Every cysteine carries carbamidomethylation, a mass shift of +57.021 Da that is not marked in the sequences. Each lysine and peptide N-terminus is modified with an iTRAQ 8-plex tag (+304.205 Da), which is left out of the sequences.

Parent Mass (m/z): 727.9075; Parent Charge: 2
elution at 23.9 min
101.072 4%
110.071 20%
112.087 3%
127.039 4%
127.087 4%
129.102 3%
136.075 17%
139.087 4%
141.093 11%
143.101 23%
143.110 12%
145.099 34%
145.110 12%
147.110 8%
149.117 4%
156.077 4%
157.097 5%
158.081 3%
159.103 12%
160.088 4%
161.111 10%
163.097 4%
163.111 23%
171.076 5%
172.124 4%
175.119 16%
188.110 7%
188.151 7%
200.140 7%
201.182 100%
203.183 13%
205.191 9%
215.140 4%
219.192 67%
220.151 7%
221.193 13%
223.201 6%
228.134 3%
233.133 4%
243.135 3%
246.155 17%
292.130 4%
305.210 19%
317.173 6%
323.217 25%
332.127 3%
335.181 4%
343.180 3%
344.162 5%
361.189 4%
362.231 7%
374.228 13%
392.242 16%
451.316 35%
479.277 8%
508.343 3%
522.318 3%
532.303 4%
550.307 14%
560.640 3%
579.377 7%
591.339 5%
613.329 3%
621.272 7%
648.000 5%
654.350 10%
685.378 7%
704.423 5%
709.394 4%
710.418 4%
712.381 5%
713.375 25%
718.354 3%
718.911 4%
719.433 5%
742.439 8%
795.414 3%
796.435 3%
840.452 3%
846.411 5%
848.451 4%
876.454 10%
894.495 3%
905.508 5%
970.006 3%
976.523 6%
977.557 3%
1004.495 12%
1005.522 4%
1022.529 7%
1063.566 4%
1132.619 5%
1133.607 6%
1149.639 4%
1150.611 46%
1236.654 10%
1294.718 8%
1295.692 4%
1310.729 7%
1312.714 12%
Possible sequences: {"SSAYYQK": "99%"}
Molecular formula: C52[13C]14H103N15[15N]2O19 | Calculated monoisotopic mass: 1453.8027 Da | Mass error: -1.5 ppm | Bond coverage: 6 of 6 | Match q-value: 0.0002
Fragment assignments: 101.072 [imm Q], 136.075 [imm Y], 305.210 [whole tag], 392.242 [b1+], 451.316 [y1+], 479.277 [b2+], 522.318 [a3+], 532.303 [b3-H2O+], 550.307 [b3+], 579.377 [y2+], 685.378 [a4+], 713.375 [b4+], 718.911 [p-H2O++], 742.439 [y3+], 876.454 [b5+], 905.508 [y4+], 976.523 [y5+], 1004.495 [b6+], 1063.566 [y6+]

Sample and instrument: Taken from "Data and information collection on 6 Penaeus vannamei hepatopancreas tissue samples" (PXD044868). The sample derives from Penaeus vannamei. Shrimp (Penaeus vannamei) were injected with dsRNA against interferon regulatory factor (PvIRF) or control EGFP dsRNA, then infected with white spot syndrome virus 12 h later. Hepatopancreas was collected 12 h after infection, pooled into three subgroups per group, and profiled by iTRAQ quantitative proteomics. Experimental condition: material: hepatopancreas; treatment: white spot syndrome virus infection; time: 12 h post infection. The protease here was trypsin. Run on Q Exactive HF.